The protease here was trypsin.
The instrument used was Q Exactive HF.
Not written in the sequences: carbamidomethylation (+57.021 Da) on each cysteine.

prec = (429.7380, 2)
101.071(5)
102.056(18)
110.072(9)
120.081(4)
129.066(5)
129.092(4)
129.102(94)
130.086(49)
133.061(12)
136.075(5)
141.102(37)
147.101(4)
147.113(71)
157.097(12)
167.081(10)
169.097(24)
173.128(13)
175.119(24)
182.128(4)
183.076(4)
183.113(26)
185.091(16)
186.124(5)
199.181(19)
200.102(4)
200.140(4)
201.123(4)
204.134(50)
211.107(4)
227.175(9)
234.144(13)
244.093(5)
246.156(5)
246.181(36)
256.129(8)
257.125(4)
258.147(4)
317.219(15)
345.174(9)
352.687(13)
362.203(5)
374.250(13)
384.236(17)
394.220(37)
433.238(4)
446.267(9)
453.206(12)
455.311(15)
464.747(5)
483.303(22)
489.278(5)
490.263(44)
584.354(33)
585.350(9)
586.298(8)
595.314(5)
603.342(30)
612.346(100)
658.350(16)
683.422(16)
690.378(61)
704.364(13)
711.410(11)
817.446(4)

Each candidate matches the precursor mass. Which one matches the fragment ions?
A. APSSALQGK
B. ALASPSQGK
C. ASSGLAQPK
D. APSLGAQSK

D = APSLGAQSK. Matched b and y ions per candidate: 7 for A, 3 for B, 2 for C and 10 for D.

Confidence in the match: 99%
Matched peaks: 147.113 (y1), 234.144 (y2), 362.203 (y3), 433.238 (y4), 490.263 (y5), 603.342 (y6), 690.378 (y7), 394.220 (y8^2+), 169.097 (b2), 256.129 (b3), 129.102 (y1-H2O), 130.086 (y1-NH3), 345.174 (y3-NH3), 141.102 (a2), 257.125 (internal-GAQ), 258.147 (internal-SLG), 101.071 (imm(Q))